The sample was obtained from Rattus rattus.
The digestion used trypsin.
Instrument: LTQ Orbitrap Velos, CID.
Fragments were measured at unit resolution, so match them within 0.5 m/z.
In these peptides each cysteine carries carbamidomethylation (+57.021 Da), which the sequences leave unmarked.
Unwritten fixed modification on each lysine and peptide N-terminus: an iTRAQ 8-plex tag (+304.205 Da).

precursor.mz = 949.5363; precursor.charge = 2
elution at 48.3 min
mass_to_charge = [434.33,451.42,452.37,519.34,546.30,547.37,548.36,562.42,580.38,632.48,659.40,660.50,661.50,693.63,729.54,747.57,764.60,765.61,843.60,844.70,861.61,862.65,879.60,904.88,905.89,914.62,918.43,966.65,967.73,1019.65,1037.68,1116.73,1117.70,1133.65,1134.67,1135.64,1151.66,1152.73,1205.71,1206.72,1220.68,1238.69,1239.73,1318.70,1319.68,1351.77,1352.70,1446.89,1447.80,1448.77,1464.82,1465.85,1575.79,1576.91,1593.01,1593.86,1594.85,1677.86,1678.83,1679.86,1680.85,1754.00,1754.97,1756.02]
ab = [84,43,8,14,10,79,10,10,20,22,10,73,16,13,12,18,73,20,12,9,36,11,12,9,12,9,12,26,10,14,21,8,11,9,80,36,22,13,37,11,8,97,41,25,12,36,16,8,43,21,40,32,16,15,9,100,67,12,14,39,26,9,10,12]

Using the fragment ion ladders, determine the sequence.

A precursor at m/z 949.5363 with charge 2+ means a neutral mass of 1897.058 Da.

Take water plus a proton (19.018) as the start and read the y series from the C-terminus:
y1 451.42: +432.40 = K(+304.21)
y2 580.38: +128.96 = E
y3 693.63: +113.25 = L/I
y4 764.60: +70.97 = A
y5 879.60: +115.00 = D
y6 966.65: +87.05 = S
y7 1037.68: +71.03 = A
y8 1151.66: +113.98 = N
y9 1238.69: +87.03 = S
y10 1351.77: +113.08 = L/I
y11 1464.82: +113.05 = L/I
Going from the last y ion to the whole peptide (MH+): 433.25 = E with the terminal +304.21

Reading the b ions from the N-terminus, with a proton (1.007) as the start:
b1 434.33: +433.32 = E with the terminal +304.21
b2 547.37: +113.04 = L/I
b3 660.50: +113.13 = L/I
b4 747.57: +87.07 = S
b5 861.61: +114.04 = N
b7 1019.65: +158.04 = possibly A + S, or G + T (order not shown)
b8 1134.67: +115.02 = D
b9 1205.71: +71.04 = A
b10 1318.70: +112.99 = L/I
b11 1447.80: +129.10 = E
From the end of the b ladder to the whole peptide (MH+, less water): 432.25 = K(+304.21)

ELISNASDALEK is the matched peptide, and its calculated mass is 1897.062 Da. Caveat: nothing in these steps tells L from I.

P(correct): 99%
Peak annotations:
b1	434.33
y1	451.42
y1 13C	452.37
a2 or y7²⁺	519.34
b2	547.37
b2 13C	548.36
y2-H2O	562.42
y2	580.38
a3	632.48
b3	660.50
b3 13C	661.50
y3	693.63
b4-H2O	729.54
b4	747.57
y4	764.60
y4 13C	765.61
b5-H2O	843.60
b5	861.61
b5 13C	862.65
y5	879.60
b6-H2O	914.62
y6	966.65
y6 13C	967.73
b7	1019.65
y7	1037.68
b8-H2O	1116.73
b8-NH3	1117.70
y8-H2O	1133.65
b8	1134.67
b8 13C	1135.64
y8	1151.66
y8 13C	1152.73
b9	1205.71
b9 13C	1206.72
y9-H2O	1220.68
y9	1238.69
y9 13C	1239.73
b10	1318.70
b10 13C	1319.68
y10	1351.77
y10 13C	1352.70
y11-H2O	1446.89
b11	1447.80
b11 13C	1448.77
y11	1464.82
y11 13C	1465.85